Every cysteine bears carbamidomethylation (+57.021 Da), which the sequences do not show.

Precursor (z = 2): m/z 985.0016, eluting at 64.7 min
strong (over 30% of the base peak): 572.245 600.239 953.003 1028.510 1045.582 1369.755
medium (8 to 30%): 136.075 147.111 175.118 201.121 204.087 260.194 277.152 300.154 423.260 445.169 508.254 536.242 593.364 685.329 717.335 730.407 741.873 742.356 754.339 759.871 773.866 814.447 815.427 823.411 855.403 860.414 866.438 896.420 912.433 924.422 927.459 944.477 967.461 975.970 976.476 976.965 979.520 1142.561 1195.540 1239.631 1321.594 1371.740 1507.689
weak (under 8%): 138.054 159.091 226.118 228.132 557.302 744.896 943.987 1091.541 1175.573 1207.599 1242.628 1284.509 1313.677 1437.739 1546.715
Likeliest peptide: DLSM[Oxidation]HPNIPAFHGIYLK
Match confidence: very likely, 90%
Calculated mass: 1967.9928 Da
Intensity explained: 56%
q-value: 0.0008
Assigned peaks:
ion	m/z
Imm-Y	136.075
y1	147.111
a2	201.121
y2	260.194
y3	423.260
b4-18	445.169
b5-64	536.242
a5	572.245
y5	593.364
b5	600.239
b13^2	717.335
y6	730.407
b14^2	773.866
b15^2	855.403
a8	896.420
b8	924.422
prec-64^2	953.003
prec-17^2	976.476
b10-64	1028.510
y9	1045.582
b11-64	1175.573
y12	1369.755
b14	1546.715

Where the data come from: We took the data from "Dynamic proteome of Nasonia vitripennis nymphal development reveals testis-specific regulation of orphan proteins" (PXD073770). The specimen is from Nasonia vitripennis. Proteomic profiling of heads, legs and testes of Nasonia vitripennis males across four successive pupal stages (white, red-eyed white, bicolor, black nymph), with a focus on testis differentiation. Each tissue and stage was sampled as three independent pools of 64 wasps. Digestion was done with trypsin. Tandem mass spectra were obtained on Q Exactive HF.